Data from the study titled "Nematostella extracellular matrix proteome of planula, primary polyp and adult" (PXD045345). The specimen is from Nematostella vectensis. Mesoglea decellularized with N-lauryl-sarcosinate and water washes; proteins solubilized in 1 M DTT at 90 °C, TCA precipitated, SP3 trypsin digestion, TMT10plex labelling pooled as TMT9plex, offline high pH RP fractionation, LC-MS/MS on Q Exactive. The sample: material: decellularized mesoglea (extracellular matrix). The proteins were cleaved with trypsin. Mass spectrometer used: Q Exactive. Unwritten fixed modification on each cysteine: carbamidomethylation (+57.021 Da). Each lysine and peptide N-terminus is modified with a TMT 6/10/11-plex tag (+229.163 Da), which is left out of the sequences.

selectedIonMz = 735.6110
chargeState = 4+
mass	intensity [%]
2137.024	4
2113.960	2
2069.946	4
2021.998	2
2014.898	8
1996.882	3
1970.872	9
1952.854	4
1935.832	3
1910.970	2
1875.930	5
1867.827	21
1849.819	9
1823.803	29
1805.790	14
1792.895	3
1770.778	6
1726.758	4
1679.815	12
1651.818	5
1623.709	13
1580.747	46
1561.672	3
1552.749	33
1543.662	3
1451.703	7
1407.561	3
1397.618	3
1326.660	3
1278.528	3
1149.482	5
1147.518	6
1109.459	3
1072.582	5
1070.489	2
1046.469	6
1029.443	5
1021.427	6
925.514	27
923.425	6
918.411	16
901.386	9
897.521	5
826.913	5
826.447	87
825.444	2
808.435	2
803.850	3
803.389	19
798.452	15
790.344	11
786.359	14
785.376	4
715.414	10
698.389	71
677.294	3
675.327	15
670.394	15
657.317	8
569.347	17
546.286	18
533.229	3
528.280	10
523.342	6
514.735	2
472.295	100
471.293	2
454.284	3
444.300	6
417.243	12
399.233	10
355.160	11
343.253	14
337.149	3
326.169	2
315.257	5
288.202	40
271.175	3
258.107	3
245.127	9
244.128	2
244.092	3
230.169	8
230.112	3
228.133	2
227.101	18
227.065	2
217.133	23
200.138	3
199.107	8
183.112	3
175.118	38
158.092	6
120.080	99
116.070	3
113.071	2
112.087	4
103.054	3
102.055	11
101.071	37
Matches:
1. LEPEQVFPFPEVLTQDQEEELR plus a potassium ion in place of a proton (+37.956 Da), site not determined (high, 90%)
Protein match: Very long-chain specific acyl-CoA dehydrogenase, mitochondrial (NEMVEDRAFT_v1g226991, A7SA87)
Position in protein: 8-29
Observed mass: 2938.415 Da
Peak labels:
101.071 immonium Q
102.055 immonium E
112.087 immonium R-NH3
120.080 immonium F
158.092 y1-NH3
175.118 y1
199.107 int(EP-CO)
200.138 int(QV-CO)
217.133 int(FP-CO)
227.101 int(EP)
228.133 int(QV)
230.112 int(TQ)
230.169 whole tag
244.092 int(QD)
245.127 int(FP)
258.107 int(EQ)
271.175 y2-NH3
288.202 y2
315.257 a1
337.149 int(PEQ-H2O)
343.253 b1
355.160 int(PEQ)
399.233 y3-H2O
417.243 y3
444.300 a2
454.284 b2-H2O
472.295 b2
514.735 y8-H2O^2
528.280 y4-H2O
546.286 y4
569.347 b3
657.317 y5-H2O
670.394 a4
675.327 y5
698.389 b4
785.376 y6-H2O
786.359 y6-NH3
798.452 a5
803.389 y6
803.850 y13-NH3^2
808.435 b5-H2O
826.447 b5
897.521 a6
901.386 y7-NH3
918.411 y7
925.514 b6
1029.443 y8-NH3
1046.469 y8
1072.582 b7
1147.518 y9
1552.749 a11
1580.747 b11
1623.709 y13
1651.818 a12
1679.815 b12
1770.778 y14
1792.895 b13
1849.819 y15-H2O
1867.827 y15
1875.930 b14-H2O
1996.882 y16-H2O
2014.898 y16
2021.998 b15
2113.960 y17
2137.024 b16